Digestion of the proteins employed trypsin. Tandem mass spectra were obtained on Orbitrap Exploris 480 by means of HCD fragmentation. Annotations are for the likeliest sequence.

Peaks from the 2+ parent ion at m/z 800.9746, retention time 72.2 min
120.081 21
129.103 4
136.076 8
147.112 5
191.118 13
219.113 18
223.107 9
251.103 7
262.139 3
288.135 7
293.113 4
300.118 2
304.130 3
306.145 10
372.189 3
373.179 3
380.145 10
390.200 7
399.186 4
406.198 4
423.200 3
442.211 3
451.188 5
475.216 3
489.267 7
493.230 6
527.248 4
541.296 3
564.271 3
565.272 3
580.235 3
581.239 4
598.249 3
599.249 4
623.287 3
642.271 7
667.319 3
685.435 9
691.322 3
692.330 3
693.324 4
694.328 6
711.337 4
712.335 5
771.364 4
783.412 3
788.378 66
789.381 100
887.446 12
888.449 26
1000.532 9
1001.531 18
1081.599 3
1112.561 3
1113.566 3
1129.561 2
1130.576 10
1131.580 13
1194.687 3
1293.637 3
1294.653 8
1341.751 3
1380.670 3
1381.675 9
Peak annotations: 147.112 -> y1 +K, 1081.599 -> b10, 1194.687 -> b11 +I, 1341.751 -> b12 +F, 129.103 -> y1-18, 120.081 -> immonium F
What it could be: {"ILRPASVTDQIFIK": 0.90}
Elemental formula: C74H125N19O20
Calculated mass: 1599.9348 Da
Precursor error: -0.1 ppm
Intensity explained: 7%
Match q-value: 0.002
Precursor neutral mass: 1599.935 Da
Residues the ladder does not order: I1-Q10
Further peaks fit a co-eluting peptide: FASYELVPSDVQDK, charge 2, m/z 799.39; its peaks: 219.113 -> b2, 262.139 -> y2, 306.145 -> b3, 390.200 -> y3, 489.267 -> y4, 598.249 -> b5, 691.322 -> y6, 711.337 -> b6, 788.378 -> y7, 887.446 -> y8, 1000.532 -> y9